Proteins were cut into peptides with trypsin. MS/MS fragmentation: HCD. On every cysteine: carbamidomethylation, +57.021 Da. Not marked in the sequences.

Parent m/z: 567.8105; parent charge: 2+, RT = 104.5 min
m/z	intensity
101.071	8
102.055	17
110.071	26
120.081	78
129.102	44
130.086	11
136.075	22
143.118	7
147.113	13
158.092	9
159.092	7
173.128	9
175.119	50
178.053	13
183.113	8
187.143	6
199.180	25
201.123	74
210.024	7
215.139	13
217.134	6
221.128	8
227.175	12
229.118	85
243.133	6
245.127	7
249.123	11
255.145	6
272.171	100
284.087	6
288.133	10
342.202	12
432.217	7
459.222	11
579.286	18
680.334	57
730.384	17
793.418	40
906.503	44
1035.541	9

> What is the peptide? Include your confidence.
VELLTFQER
Probability: 99%

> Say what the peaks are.
Imm-Q at 101.071 | Imm-E at 102.055 | Imm-F at 120.081 | y1-NH3 at 158.092 | y1 at 175.119 | int(LT-CO) at 187.143 | int(LL-CO) at 199.180 | a2 at 201.123 | int(LT) at 215.139 | int(TF-CO) at 221.128 | int(LL) at 227.175 | b2 at 229.118 | int(EL) at 243.133 | int(TF) at 249.123 | b3 at 342.202 | y3 at 432.217 | y4 at 579.286 | y5 at 680.334 | y6 at 793.418 | y7 at 906.503 | y8 at 1035.541

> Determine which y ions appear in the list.
y1, y3, y4, y5, y6, y7 and y8.

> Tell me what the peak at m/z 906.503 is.
The m/z 906.503 peak is y7, meaning the last 7 residues (LLTFQER), charge 1+.